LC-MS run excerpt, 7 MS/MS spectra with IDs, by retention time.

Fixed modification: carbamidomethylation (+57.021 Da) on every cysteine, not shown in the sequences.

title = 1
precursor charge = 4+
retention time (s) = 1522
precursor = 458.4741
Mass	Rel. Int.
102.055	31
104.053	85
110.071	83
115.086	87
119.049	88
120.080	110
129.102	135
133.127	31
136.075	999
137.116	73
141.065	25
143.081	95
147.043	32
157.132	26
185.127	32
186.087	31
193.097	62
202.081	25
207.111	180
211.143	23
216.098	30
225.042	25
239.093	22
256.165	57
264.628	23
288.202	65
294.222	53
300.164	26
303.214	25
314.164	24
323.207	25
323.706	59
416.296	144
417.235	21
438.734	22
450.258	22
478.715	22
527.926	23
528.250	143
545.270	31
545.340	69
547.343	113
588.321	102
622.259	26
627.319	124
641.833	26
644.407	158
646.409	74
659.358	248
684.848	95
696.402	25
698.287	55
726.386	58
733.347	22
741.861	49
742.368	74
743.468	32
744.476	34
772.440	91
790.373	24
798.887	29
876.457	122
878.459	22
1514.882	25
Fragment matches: 104.053 (M immonium), 129.102 (y1-H2O), 136.075 (Y immonium), 186.087 (AN internal), 202.081 (NS internal), 207.111 (a2), 303.214 (y2), 323.706 (y5(2+)), 416.296 (y3), 438.734 (y7(2+)), 547.343 (y4), 646.409 (y5), 684.848 (y11(2+)), 733.347 (y12-NH3(2+)), 741.861 (y12(2+)), 742.368 (y12(2+) 13C), 790.373 (y13-NH3(2+)), 798.887 (y13(2+)), 876.457 (y7)
Plausible peptides:
1) YANNSNYKN[Deamidated]DVMIRK (99%)
PTMs: deamidation on N9; Monoisotopic mass: 1829.8730 Da; Mass error: -3.1 ppm; Cleavages seen: 8 of 14

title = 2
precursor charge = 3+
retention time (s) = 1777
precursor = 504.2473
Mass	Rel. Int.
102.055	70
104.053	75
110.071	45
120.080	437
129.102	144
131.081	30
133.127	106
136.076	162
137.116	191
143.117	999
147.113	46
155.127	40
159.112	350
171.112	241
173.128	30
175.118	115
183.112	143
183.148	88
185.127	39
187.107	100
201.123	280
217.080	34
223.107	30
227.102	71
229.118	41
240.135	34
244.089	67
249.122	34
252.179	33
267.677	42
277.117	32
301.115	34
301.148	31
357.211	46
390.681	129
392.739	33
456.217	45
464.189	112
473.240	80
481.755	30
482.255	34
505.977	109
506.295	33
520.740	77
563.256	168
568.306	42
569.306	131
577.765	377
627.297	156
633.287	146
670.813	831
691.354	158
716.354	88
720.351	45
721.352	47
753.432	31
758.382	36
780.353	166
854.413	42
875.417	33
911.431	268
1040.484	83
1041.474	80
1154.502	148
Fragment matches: 102.055 (E immonium), 136.076 (Y immonium), 143.117 (a2), 159.112 (VS-CO internal), 171.112 (b2), 175.118 (y1), 187.107 (VS internal), 240.135 (b3-H2O), 244.089 (NE internal), 301.148 (SVN internal), 357.211 (b4), 456.217 (y7(2+)), 464.189 (y3), 520.740 (y8(2+)), 563.256 (y4), 577.765 (y9(2+)), 627.297 (y10(2+)), 670.813 (y11(2+)), 691.354 (y5), 720.351 (y12(2+)), 854.413 (y6), 911.431 (y7), 1040.484 (y8)
Plausible peptides:
1) AVSVNEGYKVCER (99%)
PTMs: only the fixed ones; Monoisotopic mass: 1509.7246 Da; Mass error: -3.0 ppm; Cleavages seen: 11 of 12

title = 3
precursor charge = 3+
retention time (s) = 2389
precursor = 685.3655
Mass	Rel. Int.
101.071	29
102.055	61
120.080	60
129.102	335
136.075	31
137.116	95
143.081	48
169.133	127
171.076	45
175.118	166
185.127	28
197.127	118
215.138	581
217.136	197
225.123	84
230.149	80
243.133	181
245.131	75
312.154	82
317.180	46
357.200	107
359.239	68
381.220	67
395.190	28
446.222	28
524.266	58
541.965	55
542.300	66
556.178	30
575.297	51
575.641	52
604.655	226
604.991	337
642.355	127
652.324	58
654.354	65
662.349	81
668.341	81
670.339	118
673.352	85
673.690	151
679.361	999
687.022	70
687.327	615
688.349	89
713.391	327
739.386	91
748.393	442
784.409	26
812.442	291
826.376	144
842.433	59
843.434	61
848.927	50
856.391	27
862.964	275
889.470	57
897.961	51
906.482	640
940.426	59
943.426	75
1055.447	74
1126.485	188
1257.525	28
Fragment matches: 101.071 (Q immonium), 102.055 (a1), 175.118 (y1), 185.127 (LA internal), 215.138 (a2), 225.123 (b2-H2O), 230.149 (TK internal), 243.133 (b2), 312.154 (b3-H2O), 317.180 (STK internal), 357.200 (y6(2+)), 359.239 (y3), 446.222 (STKE internal), 604.655 (y16(3+)), 604.991 (y16(3+) 13C), 642.355 (y17(3+)), 654.354 (PGRTLE internal), 662.349 (b12-H2O(2+)), 670.339 (b6-H2O), 679.361 (precursor-H2O(3+)), 688.349 (b6), 713.391 (y6), 739.386 (y13-H2O(2+)), 748.393 (y13(2+)), 812.442 (y14(2+)), 862.964 (y15(2+)), 897.961 (y16-NH3(2+)), 906.482 (y16(2+))
Plausible peptides:
1) ELSTKEPGRTLEPQELAR (99%)
PTMs: none; Monoisotopic mass: 2053.0804 Da; Mass error: -2.8 ppm; Cleavages seen: 9 of 17

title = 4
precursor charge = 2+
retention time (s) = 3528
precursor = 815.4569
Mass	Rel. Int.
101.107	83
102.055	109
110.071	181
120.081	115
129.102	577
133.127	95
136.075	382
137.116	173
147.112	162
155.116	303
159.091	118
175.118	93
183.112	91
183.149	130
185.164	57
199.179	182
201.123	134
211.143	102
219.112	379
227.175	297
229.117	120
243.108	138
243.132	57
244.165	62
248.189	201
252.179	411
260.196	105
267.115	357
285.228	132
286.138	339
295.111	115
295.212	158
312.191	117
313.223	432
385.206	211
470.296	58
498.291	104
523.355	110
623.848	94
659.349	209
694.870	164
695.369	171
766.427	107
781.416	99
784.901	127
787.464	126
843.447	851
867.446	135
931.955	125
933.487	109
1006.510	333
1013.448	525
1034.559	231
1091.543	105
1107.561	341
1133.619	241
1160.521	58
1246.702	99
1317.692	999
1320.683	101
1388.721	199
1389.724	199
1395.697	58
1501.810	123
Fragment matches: 101.107 (a1), 136.075 (Y immonium), 175.118 (y1), 285.228 (a3), 295.212 (b3-H2O), 312.191 (PIT internal), 313.223 (b3), 523.355 (b5), 659.349 (y12(2+)), 694.870 (y13(2+)), 695.369 (y13(2+) 13C), 787.464 (b7), 843.447 (y8), 1006.510 (y9), 1107.561 (y10), 1317.692 (y12), 1388.721 (y13), 1389.724 (y13 13C), 1501.810 (y14)
Plausible peptides:
1) KLAPITYPQGLAMAR (99%)
PTMs: none; Monoisotopic mass: 1628.9072 Da; Mass error: -4.9 ppm; Cleavages seen: 7 of 14

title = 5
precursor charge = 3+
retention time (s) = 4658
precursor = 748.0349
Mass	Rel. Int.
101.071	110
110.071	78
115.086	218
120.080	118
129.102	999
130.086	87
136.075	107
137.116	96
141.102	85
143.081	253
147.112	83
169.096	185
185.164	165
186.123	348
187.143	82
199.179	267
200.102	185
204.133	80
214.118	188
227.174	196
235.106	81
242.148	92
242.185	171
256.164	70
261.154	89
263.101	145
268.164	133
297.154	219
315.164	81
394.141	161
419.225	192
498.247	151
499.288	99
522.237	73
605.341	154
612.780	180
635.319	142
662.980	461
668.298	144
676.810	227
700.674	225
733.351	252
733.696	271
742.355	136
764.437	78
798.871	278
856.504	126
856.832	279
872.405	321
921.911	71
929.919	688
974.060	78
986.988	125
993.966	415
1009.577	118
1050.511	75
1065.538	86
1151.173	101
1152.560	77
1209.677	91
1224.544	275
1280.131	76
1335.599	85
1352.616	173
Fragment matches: 101.071 (Q immonium), 115.086 (a1), 120.080 (F immonium), 129.102 (y1-H2O), 130.086 (y1-NH3), 143.081 (b1), 147.112 (y1), 186.123 (y2-H2O), 204.133 (y2), 235.106 (DF-CO internal), 242.148 (IQ internal), 242.185 (IK internal), 256.164 (b2), 261.154 (y3), 263.101 (DF internal), 315.164 (b5-NH3(2+)), 394.141 (DFM internal), 419.225 (y5), 498.247 (y10(2+)), 499.288 (b4), 522.237 (KDFM internal), 612.780 (y13(2+)), 662.980 (y19(3+)), 668.298 (y14-NH3(2+)), 676.810 (y14(2+)), 700.674 (y20(3+)), 733.351 (y15(2+)), 742.355 (precursor-NH3(3+)), 798.871 (y16(2+)), 872.405 (y17(2+)), 929.919 (y18(2+)), 993.966 (y19(2+)), 1050.511 (y20(2+)), 1224.544 (y13), 1352.616 (y14)
Plausible peptides:
1) [Carbamyl]-VIKDFMIQGGDFTRGDGTGGK (99%)
PTMs: carbamylation on the N-terminus; Monoisotopic mass: 2241.0848 Da; Mass error: -0.9 ppm; Cleavages seen: 13 of 20

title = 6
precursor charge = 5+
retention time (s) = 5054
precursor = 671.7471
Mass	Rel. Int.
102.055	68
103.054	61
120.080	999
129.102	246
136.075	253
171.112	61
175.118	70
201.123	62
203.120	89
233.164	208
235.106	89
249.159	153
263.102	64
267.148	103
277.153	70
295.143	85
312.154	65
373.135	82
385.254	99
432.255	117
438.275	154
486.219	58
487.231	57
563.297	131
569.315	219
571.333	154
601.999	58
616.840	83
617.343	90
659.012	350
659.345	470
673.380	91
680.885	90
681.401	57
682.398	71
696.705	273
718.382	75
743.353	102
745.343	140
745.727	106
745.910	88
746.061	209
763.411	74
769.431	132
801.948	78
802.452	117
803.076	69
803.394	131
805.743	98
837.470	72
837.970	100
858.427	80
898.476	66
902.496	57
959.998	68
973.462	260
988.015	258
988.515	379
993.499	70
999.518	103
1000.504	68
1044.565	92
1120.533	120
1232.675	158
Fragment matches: 102.055 (E immonium), 120.080 (F immonium), 136.075 (Y immonium), 171.112 (IG internal), 175.118 (y1), 203.120 (a2), 235.106 (YA internal), 263.102 (DF internal), 267.148 (FF-CO internal), 295.143 (FF internal), 373.135 (GDEA internal), 385.254 (y3), 487.231 (b9(2+)), 571.333 (y4), 616.840 (y10(2+)), 617.343 (y10(2+) 13C), 659.012 (y17(3+)), 659.345 (y17(3+) 13C), 680.885 (y11(2+)), 682.398 (y5-NH3), 696.705 (y18(3+)), 745.343 (b7), 745.727 (y19(3+)), 746.061 (y19(3+) 13C), 801.948 (y13(2+)), 802.452 (y13(2+) 13C), 837.470 (y14(2+)), 837.970 (y14(2+) 13C), 858.427 (b8), 973.462 (b9), 988.015 (y17(2+)), 988.515 (y17(2+) 13C), 1044.565 (y18(2+)), 1120.533 (b10), 1232.675 (y10)
Plausible peptides:
1) VMKGVDDLDFFIGDEAIEKPTYATKWPIR (99%)
PTMs: none; Monoisotopic mass: 3353.7006 Da; Mass error: -0.4 ppm; Cleavages seen: 13 of 28
Likely co-fragmented peptide: ESLAQTSSTITESLMGISR [z=3] - 432.255 (y4), 563.297 (y5), 763.411 (y7), 993.499 (y9)

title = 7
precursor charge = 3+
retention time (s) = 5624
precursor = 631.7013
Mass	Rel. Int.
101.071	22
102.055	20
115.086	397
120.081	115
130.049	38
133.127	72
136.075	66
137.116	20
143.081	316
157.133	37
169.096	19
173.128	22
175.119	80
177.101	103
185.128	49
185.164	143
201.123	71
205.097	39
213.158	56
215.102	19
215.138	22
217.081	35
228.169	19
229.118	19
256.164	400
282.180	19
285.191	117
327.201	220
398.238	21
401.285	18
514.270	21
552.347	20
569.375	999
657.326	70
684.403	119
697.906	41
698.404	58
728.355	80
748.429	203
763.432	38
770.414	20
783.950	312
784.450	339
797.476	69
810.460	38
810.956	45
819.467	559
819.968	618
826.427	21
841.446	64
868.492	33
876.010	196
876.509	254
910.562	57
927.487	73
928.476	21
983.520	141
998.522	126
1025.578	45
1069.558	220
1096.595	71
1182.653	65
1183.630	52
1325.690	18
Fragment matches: 115.086 (a1), 143.081 (b1), 157.133 (IA-CO internal), 169.096 (PA internal), 175.119 (y1), 185.128 (IA internal), 201.123 (DI-CO internal), 215.102 (VD internal), 228.169 (a2), 229.118 (DI internal), 256.164 (b2), 282.180 (PAL internal), 285.191 (y5(2+)), 327.201 (b3), 398.238 (b4), 401.285 (y3), 552.347 (y5-NH3), 569.375 (y5), 684.403 (y6), 697.906 (y12(2+)), 698.404 (y12(2+) 13C), 748.429 (y13(2+)), 783.950 (y14(2+)), 784.450 (y14(2+) 13C), 797.476 (y7), 810.460 (y15-H2O(2+)), 810.956 (y15-NH3(2+)), 819.467 (y15(2+)), 819.968 (y15(2+) 13C), 868.492 (b8), 876.010 (y16(2+)), 876.509 (y16(2+) 13C), 910.562 (y8), 983.520 (b9), 1096.595 (b10)
Plausible peptides:
1) [Carbamyl]-VIAATNRVDILDPALLR (99%)
PTMs: carbamylation on the N-terminus; Monoisotopic mass: 1892.0843 Da; Mass error: -1.2 ppm; Cleavages seen: 12 of 16

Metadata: The analysed material came from Homo sapiens. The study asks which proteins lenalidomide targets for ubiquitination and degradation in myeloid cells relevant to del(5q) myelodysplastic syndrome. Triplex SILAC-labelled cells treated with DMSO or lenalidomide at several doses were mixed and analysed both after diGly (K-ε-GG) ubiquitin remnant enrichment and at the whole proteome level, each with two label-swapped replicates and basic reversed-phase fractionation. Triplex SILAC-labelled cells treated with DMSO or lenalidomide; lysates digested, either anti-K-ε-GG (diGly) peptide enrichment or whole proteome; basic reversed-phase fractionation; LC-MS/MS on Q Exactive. Proteolysis was carried out with trypsin. Fragmentation mode: HCD.